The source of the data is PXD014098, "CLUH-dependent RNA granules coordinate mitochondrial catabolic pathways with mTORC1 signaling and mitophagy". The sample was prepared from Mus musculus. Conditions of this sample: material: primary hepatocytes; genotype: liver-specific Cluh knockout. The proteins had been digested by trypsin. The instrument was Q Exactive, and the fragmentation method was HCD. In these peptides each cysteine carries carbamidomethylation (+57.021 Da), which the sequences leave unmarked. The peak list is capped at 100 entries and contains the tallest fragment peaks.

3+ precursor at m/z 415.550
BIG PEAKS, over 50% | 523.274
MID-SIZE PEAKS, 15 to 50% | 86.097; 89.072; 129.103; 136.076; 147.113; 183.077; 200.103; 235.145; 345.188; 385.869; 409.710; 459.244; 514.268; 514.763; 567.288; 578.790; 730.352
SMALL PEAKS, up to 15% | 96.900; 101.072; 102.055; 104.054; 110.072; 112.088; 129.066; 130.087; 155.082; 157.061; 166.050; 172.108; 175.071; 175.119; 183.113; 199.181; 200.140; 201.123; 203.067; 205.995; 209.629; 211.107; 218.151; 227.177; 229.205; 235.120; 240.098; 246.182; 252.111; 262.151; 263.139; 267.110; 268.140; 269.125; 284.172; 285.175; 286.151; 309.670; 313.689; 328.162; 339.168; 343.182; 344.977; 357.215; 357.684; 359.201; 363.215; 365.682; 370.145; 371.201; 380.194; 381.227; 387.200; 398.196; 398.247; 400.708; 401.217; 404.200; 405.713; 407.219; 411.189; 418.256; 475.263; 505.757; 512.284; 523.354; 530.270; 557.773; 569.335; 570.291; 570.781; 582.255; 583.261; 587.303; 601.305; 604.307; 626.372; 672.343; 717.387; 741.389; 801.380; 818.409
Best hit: AQQVEAAERSR
How sure: 99%
PTMs: none; Theoretical neutral mass: 1243.6269 Da; Share of listed intensity explained: 46%; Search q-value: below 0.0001; From protein: Plectin (Plec, Q9QXS1); Location: 1582-1592; Species: Mus musculus; Precursor neutral mass: 1243.628 Da; Order not shown by the fragments: A7-E8
Peak assignments: y1 175.119, y2 262.151, y3 418.256, y3++ 209.629, y5++ 309.670, y6++ 345.188, y7 818.409, y7++ 409.710, y8++ 459.244, y9++ 523.274, y10++ 587.303, b2 200.103, b3 328.162, y4-NH3 530.270, y5-NH3 601.305, y6-NH3 672.343, y7-NH3 801.380, y7-H2O++ 400.708, y9-H2O++ 514.268, y9-NH3++ 514.763, y10-NH3++ 578.790, b2-NH3 183.077, a2 172.108, internal ER-H2O 268.140, internal ER 286.151, Imm-Q 101.072, Imm-E 102.055, Imm-R-NH3 112.088